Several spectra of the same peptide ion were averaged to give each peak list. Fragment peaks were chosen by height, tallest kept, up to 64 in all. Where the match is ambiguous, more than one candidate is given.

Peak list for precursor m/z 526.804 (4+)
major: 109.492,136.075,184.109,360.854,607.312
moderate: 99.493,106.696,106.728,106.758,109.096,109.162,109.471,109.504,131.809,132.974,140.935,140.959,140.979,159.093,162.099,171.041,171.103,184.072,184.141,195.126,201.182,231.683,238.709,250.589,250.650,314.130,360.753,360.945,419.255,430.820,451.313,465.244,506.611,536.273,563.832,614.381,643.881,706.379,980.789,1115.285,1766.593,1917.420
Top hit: [iTRAQ8plex]-C[Carbamidomethyl]AAVTETVLAAVYK[iTRAQ8plex]
Est. probability: 90%
Mods: an iTRAQ 8-plex tag on the N-terminus, carbamidomethylation on C1 and an iTRAQ 8-plex tag on K14 | Formula: C80[13C]14H158N22[15N]2O27S | Calculated mass: 2103.1859 Da | Matched intensity: 19% | Bonds covered: 6 of 13 | Stretches of unproven order: T5-V12
Ion assignments: 607.31 b3, 136.08 imm(Y), 451.31 y1, 465.24 b1, 536.27 b2, 614.38 y2, 706.38 b4

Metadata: The biological source of the sample is Arabidopsis thaliana. Precursors were fragmented using HCD.